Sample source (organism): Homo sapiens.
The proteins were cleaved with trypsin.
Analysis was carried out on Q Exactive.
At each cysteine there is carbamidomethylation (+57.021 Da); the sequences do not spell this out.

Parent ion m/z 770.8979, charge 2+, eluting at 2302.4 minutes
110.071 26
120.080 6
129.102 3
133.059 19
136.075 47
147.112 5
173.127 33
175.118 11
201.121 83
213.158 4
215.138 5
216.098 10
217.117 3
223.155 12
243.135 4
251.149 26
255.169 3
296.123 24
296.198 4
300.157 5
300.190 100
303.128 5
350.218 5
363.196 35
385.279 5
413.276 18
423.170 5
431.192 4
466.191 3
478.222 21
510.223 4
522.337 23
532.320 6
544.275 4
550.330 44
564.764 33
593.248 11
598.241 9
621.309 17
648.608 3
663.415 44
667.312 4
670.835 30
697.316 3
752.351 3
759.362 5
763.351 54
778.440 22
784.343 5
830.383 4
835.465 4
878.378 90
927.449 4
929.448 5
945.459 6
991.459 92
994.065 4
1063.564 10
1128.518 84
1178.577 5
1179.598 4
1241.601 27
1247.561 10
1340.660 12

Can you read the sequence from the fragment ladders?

At charge 2+, a precursor m/z of 770.8979 gives a neutral mass of 1539.781 Da.

y series, C-terminal residue first, counted from water plus a proton (19.018):
y1 175.118: +156.100 = R
y3 363.196: +188.078 = possibly G + M, or S + T
y4 478.222: +115.026 = D
y5 593.248: +115.026 = D
y7 763.351: +170.103 = possibly A + V, or G + L/I
y8 878.378: +115.027 = D
y9 991.459: +113.081 = L/I
y10 1128.518: +137.059 = H
y11 1241.601: +113.083 = L/I
y12 1340.660: +99.059 = V
Spacing between the final y ion and MH+: 200.13 = possibly L/I + S, or T + V

b ions in order from the N-terminus, measured from a proton (1.007):
b2 201.121: +200.114 = possibly L/I + S, or T + V
b3 300.190: +99.069 = V
b4 413.276: +113.086 = L/I
b5 550.330: +137.054 = H
b6 663.415: +113.085 = L/I
b7 778.440: +115.025 = D
b8 835.465: +57.025 = G
b10 1063.564: +228.099 = possibly D + L/I, or E + V, or M + P, or N + N

b 835.465 plus y 593.248 differs from the neutral mass plus two protons by 113.08 = L/I

Sequence with mass gaps: {200.114}VLHLDGLDD{188.078}R. L = Leu or Ile.

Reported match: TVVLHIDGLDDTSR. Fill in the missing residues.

200.114 = TV (calculated 200.116)
188.078 = TS (calculated 188.080)
The whole peptide comes to 1539.789 Da, against 1539.781 measured.

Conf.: confident
Explained peaks:
  110.071 immonium H
  173.127 a2+
  175.118 y1+
  201.121 b2+
  213.158 int(VL)
  223.155 int(LH-CO)
  251.149 int(LH)
  300.190 b3+
  350.218 int(VLH)
  363.196 y3+
  385.279 a4+
  413.276 b4+
  478.222 y4+
  522.337 a5+
  532.320 b5-H2O+
  550.330 b5+
  564.764 y10++
  593.248 y5+
  621.309 y11++
  663.415 b6+
  670.835 y12++
  763.351 y7+
  778.440 b7+
  835.465 b8+
  878.378 y8+
  991.459 y9+
  1063.564 b10+
  1128.518 y10+
  1241.601 y11+
  1340.660 y12+